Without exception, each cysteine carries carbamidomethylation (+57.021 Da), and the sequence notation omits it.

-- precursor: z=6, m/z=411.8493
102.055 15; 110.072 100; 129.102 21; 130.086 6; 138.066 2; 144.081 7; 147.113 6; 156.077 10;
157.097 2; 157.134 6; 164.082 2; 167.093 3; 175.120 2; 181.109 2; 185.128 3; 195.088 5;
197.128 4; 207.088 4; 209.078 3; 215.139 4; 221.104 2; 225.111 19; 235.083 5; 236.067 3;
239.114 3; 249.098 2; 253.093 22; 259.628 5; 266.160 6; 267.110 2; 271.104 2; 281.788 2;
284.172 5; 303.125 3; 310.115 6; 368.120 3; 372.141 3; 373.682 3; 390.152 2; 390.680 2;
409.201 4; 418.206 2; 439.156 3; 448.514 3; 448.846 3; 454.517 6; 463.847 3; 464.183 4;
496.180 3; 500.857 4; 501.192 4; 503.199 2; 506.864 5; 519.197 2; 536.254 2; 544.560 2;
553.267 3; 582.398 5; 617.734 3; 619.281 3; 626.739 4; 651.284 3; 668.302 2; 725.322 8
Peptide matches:
* HDGEGHTHEHDHELALDHDHK, near certain
Modified residues: none; Calculated monoisotopic mass: 2465.0493 Da; Precursor mass error: +1.1 ppm; Protein's organism: Salmo salar; Observed mass: 2465.052 Da; Stretches of unproven order: H1-D2, H6-D11, A15-L16, H18-D19
Annotation:
* 110.072 = H immonium
* 253.093 = b2
* 129.102 = y1-H2O
* 102.055 = E immonium
* 725.322 = y12-NH3^2+
* 310.115 = b3
* 157.134 = internal LA-CO
* 130.086 = y1-NH3
* 266.160 = y2-H2O
* 147.113 = y1
* 284.172 = y2
* 235.083 = b2-H2O
* 259.628 = y4-H2O^2+
* 506.864 = b13^3+
* 195.088 = internal GH
* 464.183 = b12^3+ iso1
* 409.201 = y7-H2O^2+
* 626.739 = b11^2+
* 373.682 = y6-H2O^2+
* 368.120 = internal DHD
* 496.180 = b5
* 439.156 = b4
* 617.734 = b11-H2O^2+
* 239.114 = internal HT
* 651.284 = y5
* 463.847 = b12^3+
* 185.128 = internal LA
* 167.093 = internal GH-CO
* 418.206 = y7^2+
* 267.110 = internal HE
* 544.560 = b14^3+
* 519.197 = internal HEHD
* 390.152 = internal HDH
* 249.098 = internal HE-H2O
* 536.254 = y4
* 221.104 = internal HT-H2O

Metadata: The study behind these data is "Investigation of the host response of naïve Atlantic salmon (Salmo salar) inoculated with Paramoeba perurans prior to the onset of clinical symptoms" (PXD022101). Sample from Salmo salar. Recorded for this sample: material: blood serum. The sample was digested using trypsin. Measured on Q Exactive (HCD).